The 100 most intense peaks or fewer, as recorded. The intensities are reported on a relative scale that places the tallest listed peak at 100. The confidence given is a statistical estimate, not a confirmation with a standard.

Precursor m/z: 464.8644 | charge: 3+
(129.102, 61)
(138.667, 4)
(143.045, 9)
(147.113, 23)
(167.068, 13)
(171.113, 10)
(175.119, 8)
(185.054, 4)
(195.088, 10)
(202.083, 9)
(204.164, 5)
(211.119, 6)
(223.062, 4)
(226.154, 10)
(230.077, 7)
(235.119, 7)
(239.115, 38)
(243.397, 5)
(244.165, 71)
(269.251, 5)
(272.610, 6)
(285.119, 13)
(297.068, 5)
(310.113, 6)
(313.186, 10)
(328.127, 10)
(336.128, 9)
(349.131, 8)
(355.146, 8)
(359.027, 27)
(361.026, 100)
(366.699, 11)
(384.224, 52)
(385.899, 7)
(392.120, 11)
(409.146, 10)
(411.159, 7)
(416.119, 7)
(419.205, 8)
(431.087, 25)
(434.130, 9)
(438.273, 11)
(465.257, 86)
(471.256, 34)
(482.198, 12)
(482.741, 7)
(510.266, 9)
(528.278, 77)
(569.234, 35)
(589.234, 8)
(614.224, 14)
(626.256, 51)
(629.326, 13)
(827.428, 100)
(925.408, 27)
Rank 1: NDTHPTTGSAS[Phospho]PK
Est. probability: 99%
Mods: phosphorylation on S11
Formula: C53H86N17O25P
Calculated monoisotopic mass: 1391.5718 Da
Mass error: -0.3 ppm
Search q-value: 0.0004
Source protein: Myeloid cell surface antigen CD33 (CD33, P20138)
Residues: 297-309
Precursor neutral mass: 1391.571 Da
Fragment annotation: 827.43 (y9-H3PO4) | 528.28 (y6-H3PO4) | 244.17 (y2) | 129.10 (y1-H2O) | 384.22 (y4-H3PO4) | 626.26 (y6) | 239.12 (TH internal) | 569.23 (y5) | 471.26 (y5-H3PO4) | 925.41 (y9) | 147.11 (y1) | 629.33 (y7-H3PO4) | 285.12 (y5^2) | 482.20 (y4) | 313.19 (y3-H3PO4) | 226.15 (y2-H2O) | 202.08 (a2) | 355.15 (y7-H2O^2) | 235.12 (HP internal) | 482.74 (y10-H3PO4^2) | 230.08 (b2) | 411.16 (y3) | 211.12 (TH-CO internal)

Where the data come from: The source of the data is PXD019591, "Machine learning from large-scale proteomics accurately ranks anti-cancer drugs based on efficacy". The biological material was derived from Homo sapiens. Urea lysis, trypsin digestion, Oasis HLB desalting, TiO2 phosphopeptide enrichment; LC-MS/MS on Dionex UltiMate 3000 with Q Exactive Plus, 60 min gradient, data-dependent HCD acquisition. Conditions of this sample: material: cancer cell line. The proteins had been digested by trypsin. Analysis was carried out on Q Exactive Plus.